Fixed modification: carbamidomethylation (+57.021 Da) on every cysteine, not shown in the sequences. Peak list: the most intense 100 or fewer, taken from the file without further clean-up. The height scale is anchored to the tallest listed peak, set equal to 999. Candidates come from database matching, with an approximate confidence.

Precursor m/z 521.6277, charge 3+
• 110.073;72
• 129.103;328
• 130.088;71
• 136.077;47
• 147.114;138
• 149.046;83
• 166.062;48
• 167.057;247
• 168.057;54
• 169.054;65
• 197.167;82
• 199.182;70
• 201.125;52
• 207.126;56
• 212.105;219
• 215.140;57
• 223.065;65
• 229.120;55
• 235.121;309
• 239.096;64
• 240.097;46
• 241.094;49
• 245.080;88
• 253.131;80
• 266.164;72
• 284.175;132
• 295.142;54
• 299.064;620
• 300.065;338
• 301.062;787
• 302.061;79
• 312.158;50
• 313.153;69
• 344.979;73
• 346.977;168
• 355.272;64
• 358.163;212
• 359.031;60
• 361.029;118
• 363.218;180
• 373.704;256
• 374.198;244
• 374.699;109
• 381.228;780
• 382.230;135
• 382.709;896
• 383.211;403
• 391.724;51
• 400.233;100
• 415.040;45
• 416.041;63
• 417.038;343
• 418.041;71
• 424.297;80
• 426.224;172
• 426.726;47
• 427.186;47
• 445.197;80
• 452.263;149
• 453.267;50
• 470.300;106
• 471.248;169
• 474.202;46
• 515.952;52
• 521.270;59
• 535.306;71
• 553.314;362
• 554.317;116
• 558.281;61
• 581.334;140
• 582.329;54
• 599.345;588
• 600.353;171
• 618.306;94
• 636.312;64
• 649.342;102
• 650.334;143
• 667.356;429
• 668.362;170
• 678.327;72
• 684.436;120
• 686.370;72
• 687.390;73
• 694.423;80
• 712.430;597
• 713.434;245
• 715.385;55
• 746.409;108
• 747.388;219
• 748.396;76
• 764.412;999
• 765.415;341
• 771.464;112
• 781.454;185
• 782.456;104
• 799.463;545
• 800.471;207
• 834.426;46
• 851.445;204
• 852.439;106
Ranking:
* KLLDELSPNTAPHK (very high)
PTMs: none
Chemical formula: C69H115N19O22
Precursor mass error: +9.5 ppm
Protein match: Ferrochelatase, mitochondrial (FECH, P22830)
Species: Homo sapiens
Peaks accounted for:
ion	m/z
immonium H	110.073
y1-H2O	129.103
y1-NH3	130.088
y1	147.114
internal LS	201.125
internal PH-CO	207.126
internal PN	212.105
internal LD	229.120
internal PH	235.121
internal DE	245.080
y2-H2O	266.164
y2	284.175
internal PNT-H2O	295.142
internal PNT	313.153
b3	355.272
internal LDE	358.163
y3-H2O	363.218
y7-H2O 2+	373.704
y7-NH3 2+	374.198
y7-NH3 2+ iso1	374.699
y3	381.228
y3 iso1	382.230
y7 2+	382.709
y7 2+ iso1	383.211
b7-NH3 2+	391.724
b7 2+	400.233
y8 2+	426.224
y8 2+ iso1	426.726
internal DELS	445.197
y4	452.263
y4 iso1	453.267
b4	470.300
internal LLDE	471.248
prec-NH3 3+	515.952
y5-H2O	535.306
y5	553.314
y5 iso1	554.317
b5-H2O	581.334
b5	599.345
b5 iso1	600.353
internal PNTAPH	618.306
y6-H2O	649.342
y6-NH3	650.334
y6	667.356
y6 iso1	668.362
a6	684.436
b6-H2O	694.423
b6	712.430
b6 iso1	713.434
y7-NH3	747.388
y7-NH3 iso1	748.396
y7	764.412
y7 iso1	765.415
a7	771.464
b7-H2O	781.454
b7-H2O iso1	782.456
b7	799.463
b7 iso1	800.471
y8	851.445

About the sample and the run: The analysed material came from Homo sapiens. Fragmentation was done with HCD.